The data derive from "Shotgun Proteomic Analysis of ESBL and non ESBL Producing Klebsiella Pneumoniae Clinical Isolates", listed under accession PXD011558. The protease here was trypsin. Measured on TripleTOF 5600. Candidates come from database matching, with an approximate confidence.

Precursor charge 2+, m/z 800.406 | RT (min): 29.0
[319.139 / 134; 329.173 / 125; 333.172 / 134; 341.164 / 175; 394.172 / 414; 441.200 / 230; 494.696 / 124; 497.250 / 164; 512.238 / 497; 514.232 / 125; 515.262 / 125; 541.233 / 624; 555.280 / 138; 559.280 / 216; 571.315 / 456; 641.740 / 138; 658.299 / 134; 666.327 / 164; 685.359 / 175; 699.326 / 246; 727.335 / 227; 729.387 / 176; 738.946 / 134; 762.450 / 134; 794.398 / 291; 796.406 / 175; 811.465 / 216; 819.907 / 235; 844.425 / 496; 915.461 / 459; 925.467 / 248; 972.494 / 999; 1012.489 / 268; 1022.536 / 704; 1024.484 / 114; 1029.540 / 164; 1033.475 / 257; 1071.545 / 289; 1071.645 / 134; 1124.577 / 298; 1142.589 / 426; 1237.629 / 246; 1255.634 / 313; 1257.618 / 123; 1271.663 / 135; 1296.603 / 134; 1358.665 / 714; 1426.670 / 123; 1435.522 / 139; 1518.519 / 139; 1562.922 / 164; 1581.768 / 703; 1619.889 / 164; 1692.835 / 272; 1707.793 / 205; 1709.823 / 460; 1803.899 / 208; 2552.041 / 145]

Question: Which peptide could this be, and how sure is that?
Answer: QISEAVGAC[+57.0215]LPDIAR
Estimated probability: 99%

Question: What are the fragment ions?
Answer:
| m/z | ion |
|---|---|
| 329.173 | b3 |
| 441.200 | b4-NH3 |
| 512.238 | b5-NH3 |
| 571.315 | y5 |
| 685.359 | b7 |
| 844.425 | y7 |
| 915.461 | y8 |
| 972.494 | y9 |
| 1012.489 | b10-NH3 |
| 1071.545 | y10 |
| 1124.577 | y11-H2O |
| 1142.589 | y11 |
| 1271.663 | y12 |
| 1358.665 | y13 |